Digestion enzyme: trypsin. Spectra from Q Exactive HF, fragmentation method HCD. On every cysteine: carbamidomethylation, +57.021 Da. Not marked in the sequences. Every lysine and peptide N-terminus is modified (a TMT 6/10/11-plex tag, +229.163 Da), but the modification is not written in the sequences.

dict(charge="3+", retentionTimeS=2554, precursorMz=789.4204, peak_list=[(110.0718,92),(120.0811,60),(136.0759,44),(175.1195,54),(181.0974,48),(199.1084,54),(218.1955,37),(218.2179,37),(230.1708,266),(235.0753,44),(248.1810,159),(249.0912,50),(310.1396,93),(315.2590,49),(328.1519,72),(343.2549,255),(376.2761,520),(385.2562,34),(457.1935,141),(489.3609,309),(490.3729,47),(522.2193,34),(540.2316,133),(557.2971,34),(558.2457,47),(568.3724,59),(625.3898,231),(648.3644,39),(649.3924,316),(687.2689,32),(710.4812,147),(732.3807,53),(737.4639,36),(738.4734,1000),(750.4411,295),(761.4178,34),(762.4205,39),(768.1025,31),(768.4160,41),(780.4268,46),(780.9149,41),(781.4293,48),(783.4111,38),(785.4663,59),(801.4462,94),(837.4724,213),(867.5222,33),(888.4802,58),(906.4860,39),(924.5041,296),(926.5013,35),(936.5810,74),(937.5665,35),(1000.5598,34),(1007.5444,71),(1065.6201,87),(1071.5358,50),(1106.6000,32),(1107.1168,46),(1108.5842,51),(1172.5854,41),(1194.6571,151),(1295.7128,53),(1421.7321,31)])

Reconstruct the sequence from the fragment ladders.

The 3+ precursor at m/z 789.4204 corresponds to a neutral mass of 2365.239 Da.

From the C-terminus, the y series, with water plus one proton (19.018) as its origin:
y1 376.2761: +357.2583 = K(+229.16)
y2 489.3609: +113.0848 = L/I
y3 649.3924: +160.0315 = C(+57.02)
y4 750.4411: +101.0487 = T
y5 837.4724: +87.0313 = S
y6 924.5041: +87.0317 = S
y7 1071.5358: +147.0317 = M(+15.99)
y8 1172.5854: +101.0496 = T
From the final y ion to the full peptide (MH+): 1193.66 = an unread stretch

b-ion ladder, read starting at the N-terminus, from a single proton (1.007):
b1 343.2549: +342.2476 = L/I with the terminal +229.16
b3 568.3724: +225.1175 = a gap that could be P + Q
b4 625.3898: +57.0174 = G
b5 738.4734: +113.0836 = L/I
b7 936.5810: +198.1076 = a gap that could be P + T
b8 1065.6201: +129.0391 = E
b9 1194.6571: +129.0370 = E
b10 1295.7128: +101.0557 = T

Combined: L(225.1175 Da)GL(198.1076 Da)EETM[+15.9949]SSTCLK. These steps give only the mass of each gap. L is written for L/I.

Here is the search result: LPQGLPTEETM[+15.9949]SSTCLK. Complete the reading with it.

225.1175 = PQ (calculated 225.111)
198.1076 = PT (calculated 198.100)
Total: 2365.227 Da calculated, 2365.239 Da from the precursor.

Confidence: secure
Explained peaks:
181.0974	int PT-H2O
199.1084	int PT
230.1708	intact tag
235.0753	int M[+15.9949]S
249.0912	int TM[+15.9949]
310.1396	int PTE-H2O
315.2590	a1
328.1519	int PTE
343.2549	b1
376.2761	y1
457.1935	int PTEE
489.3609	y2
558.2457	int PTEET
568.3724	b3
625.3898	b4
649.3924	y3
710.4812	a5
738.4734	b5
750.4411	y4
783.4111	p-H2O+++
837.4724	y5
906.4860	y6-H2O
924.5041	y6
936.5810	b7
1007.5444	y7-CH4SO
1065.6201	b8
1071.5358	y7
1108.5842	y8-CH4SO
1172.5854	y8
1194.6571	b9
1295.7128	b10